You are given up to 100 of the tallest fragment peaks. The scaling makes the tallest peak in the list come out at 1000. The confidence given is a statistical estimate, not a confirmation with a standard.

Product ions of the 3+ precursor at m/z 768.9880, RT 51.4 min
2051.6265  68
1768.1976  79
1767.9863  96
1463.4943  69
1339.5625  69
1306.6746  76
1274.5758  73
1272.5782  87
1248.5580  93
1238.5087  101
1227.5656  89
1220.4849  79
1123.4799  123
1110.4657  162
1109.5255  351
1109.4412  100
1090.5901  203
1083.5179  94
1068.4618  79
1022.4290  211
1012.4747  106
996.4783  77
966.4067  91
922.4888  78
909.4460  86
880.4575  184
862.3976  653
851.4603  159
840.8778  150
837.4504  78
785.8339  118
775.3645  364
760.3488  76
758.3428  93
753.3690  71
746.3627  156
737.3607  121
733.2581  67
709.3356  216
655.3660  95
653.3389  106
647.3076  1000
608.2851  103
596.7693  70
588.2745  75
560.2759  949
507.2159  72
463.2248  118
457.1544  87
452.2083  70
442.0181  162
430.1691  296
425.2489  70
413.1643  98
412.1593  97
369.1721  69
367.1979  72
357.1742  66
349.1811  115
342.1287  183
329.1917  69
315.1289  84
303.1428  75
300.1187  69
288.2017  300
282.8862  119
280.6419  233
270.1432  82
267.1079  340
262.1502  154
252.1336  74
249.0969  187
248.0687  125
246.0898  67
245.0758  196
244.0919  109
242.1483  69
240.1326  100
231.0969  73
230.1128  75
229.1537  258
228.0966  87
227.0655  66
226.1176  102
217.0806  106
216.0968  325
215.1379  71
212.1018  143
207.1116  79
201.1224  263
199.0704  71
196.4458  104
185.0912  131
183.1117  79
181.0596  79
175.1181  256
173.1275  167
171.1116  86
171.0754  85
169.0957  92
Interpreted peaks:
173.1275	a2
175.1181	y1
183.1117	b2-H2O
201.1224	b2
262.1502	y2
270.1432	b3-H2O
280.6419	y5 2+
349.1811	y3
357.1742	b4-H2O
463.2248	y4
560.2759	y5
647.3076	y6
758.3428	y7-NH3
775.3645	y7
862.3976	y8
966.4067	b9
1022.4290	y9
1220.4849	y11-H2O
1238.5087	y11
Peptide: LSSSAFEDETESC[Carbamidomethyl]SQSPNSSR, probability 0.99
PTMs: carbamidomethylation on C13
Monoisotopic mass: 2303.9448 Da
Matched intensity: 35%
Cleavages seen: 12 of 20
Protein's organism: Sparus aurata

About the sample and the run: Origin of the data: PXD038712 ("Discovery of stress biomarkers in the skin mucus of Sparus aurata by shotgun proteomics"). The biological source of the sample is Sparus aurata. Recorded for this sample: material: skin mucus; treatment: hypoxia. Digestion protease: trypsin. Instrument used: Q Exactive.